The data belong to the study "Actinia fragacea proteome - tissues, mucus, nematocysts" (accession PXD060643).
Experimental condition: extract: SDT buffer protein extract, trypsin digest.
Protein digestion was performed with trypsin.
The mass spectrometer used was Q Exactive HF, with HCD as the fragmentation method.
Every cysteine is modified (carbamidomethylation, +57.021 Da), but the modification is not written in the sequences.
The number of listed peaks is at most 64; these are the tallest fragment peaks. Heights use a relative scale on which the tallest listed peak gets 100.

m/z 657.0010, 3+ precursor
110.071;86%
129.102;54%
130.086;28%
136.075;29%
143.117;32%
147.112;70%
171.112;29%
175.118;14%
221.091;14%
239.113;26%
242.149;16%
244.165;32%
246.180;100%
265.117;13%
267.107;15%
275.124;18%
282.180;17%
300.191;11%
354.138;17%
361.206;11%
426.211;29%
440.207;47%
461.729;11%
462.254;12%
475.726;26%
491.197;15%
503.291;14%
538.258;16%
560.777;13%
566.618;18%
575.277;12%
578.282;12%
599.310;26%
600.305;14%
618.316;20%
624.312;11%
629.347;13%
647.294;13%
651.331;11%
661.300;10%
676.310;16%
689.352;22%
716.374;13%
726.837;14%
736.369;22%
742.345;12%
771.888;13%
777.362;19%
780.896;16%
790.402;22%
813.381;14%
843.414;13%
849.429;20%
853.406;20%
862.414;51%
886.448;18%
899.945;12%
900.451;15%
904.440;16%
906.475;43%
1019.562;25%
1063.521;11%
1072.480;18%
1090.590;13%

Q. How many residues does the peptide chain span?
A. Number of residues: 18.

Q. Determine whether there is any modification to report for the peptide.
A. None.

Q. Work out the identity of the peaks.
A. 147.112 y1 +K, 246.180 y2 +V, 361.206 y3 +D, 462.254 y4 +T, 599.310 y5 +H, 736.369 y6 +H, 906.475 y8 +GL, 1019.562 y9 +L, 1090.590 y10 +A, 716.374 y13^2 +FGH, 780.896 y14^2 +E, 849.429 y15^2 +H, 566.618 y15^3, 899.945 y16^2 +T, 600.305 y16^3, 171.112 b2 +VA, 538.258 b5 +THE, 742.345 b7 +FG, 440.207 b8^2 +H, 475.726 b9^2 +A, 1063.521 b10 +L, 560.777 b11^2 +G, 862.414 b16^2, 129.102 y1-H2O, 130.086 y1-NH3, 771.888 y14-H2O^2, 853.406 b16-H2O^2, 143.117 a2, 244.165 a3, 651.331 precursor-NH3^3, 239.113 internal-TH, 242.149 internal-ALG, 267.107 internal-HE, 275.124 internal-HH, 354.138 internal-HTD, 491.197 internal-HHTD, 110.071 immonium H, 900.451 y16^2+i

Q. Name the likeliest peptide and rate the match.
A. {"VATHEFGHALGLHHTDVK": 0.99}